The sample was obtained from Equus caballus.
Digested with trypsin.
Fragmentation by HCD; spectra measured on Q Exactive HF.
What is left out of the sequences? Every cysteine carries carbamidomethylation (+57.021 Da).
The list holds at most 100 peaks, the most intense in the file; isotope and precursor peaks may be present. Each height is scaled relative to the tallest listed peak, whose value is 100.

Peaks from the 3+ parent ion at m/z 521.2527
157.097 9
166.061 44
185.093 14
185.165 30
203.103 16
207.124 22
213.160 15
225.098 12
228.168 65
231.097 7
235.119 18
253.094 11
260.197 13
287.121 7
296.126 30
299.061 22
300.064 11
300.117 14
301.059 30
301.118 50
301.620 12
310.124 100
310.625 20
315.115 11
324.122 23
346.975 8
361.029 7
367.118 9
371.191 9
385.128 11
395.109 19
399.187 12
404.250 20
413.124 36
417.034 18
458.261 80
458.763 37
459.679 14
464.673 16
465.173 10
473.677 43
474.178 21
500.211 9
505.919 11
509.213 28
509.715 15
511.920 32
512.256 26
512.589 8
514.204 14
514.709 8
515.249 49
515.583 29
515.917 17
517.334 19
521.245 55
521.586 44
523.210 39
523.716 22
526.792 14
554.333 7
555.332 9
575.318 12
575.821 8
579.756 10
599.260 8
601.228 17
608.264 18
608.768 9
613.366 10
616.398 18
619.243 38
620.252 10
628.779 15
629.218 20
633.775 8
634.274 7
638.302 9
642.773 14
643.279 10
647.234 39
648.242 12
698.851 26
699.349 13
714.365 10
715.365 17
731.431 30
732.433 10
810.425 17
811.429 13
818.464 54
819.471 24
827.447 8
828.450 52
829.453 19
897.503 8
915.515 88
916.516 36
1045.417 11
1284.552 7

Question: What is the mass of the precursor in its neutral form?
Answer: M = (m/z − 1.00728) × 3 = 1560.736 Da.

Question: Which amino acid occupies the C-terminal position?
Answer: Lysine, K.

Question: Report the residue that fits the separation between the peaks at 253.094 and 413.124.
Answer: The interval measures 160.030 and matches cysteine (C) with carbamidomethylation, residue mass 160.031.

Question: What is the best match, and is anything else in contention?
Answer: [Formyl]-HSCPHPSDVLGSLK 85%

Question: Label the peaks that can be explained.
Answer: y9 (915.515) | y9++ (458.261) | y8 (818.464) | prec-H2O+++ (515.249) | b1 (166.061) | b8++ (473.677) | b5 (647.234) | b9++ (523.210) | a5 (619.243) | y9++ isotope (458.763) | b3 (413.124) | y9 isotope (916.516) | internal VL-CO (185.165) | y7 (731.431) | prec-H2O+++ isotope (515.583) | y13++ (698.851) | y8 isotope (819.471) | b5++ (324.122) | internal PH-CO (207.124) | b9++ isotope (523.716) | b8++ isotope (474.178) | y4 (404.250) | b5-H2O (629.218) | b3-H2O (395.109) | y5 (517.334) | b11++ (608.264) | internal PH (235.119) | y6 (616.398) | prec-H2O+++ 2nd isotope (515.917) | b8-H2O++ (464.673) | internal VL (213.160) | b9-H2O++ (514.204) | internal PSD (300.117) | internal PS (185.093) | b12-H2O++ (642.773) | y10++ (526.792) | y13++ isotope (699.349) | y2 (260.197) | b5 isotope (648.242) | internal PSDV (399.187) | y11++ (575.318) | a2 (225.098) | a3 (385.128) | b2 (253.094) | b9 (1045.417) | b5-H2O++ (315.115) | b12-H2O++ isotope (643.279) | b10++ (579.756) | b8-H2O++ isotope (465.173) | a5 isotope (620.252) | y7 isotope (732.433) | b11++ isotope (608.768) | internal PS-CO (157.097) | y11++ isotope (575.821) | b9-H2O++ isotope (514.709) | b11-H2O++ (599.260) | y9-H2O (897.503) | b12-H2O (1284.552)

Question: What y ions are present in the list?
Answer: y2, y4, y5, y6, y7, y8, y9, y10, y11 and y13.